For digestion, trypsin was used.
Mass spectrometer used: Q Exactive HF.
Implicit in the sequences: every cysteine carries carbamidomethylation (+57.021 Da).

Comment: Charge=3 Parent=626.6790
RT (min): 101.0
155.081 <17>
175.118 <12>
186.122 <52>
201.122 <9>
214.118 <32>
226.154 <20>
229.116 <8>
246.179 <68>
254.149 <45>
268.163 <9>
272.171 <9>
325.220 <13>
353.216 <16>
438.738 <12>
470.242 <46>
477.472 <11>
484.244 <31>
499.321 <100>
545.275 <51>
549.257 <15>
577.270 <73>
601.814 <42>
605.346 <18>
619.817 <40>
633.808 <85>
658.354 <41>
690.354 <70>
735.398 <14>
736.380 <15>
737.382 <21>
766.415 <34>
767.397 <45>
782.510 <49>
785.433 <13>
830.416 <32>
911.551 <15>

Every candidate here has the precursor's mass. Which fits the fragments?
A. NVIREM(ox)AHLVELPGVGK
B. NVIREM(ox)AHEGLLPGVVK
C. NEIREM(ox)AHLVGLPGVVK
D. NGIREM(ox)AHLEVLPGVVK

B; NVIREM(ox)AHEGLLPGVVK.

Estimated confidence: 99%
Assignments: 246.18 [y2]; 499.32 [y5]; 782.51 [y8]; 911.55 [y9]; 214.12 [b2]; 830.42 [b7]; 484.24 [b8++]; 577.27 [b10++]; 633.81 [b11++]; 690.35 [b12++]; 767.40 [b14++]; 766.42 [b7-CH4SO]; 186.12 [a2]; 605.35 [p-CH4SO+++]; 155.08 [int(PG)]; 254.15 [int(PGV)]; 268.16 [int(LPG)]; 353.22 [int(PGVV)]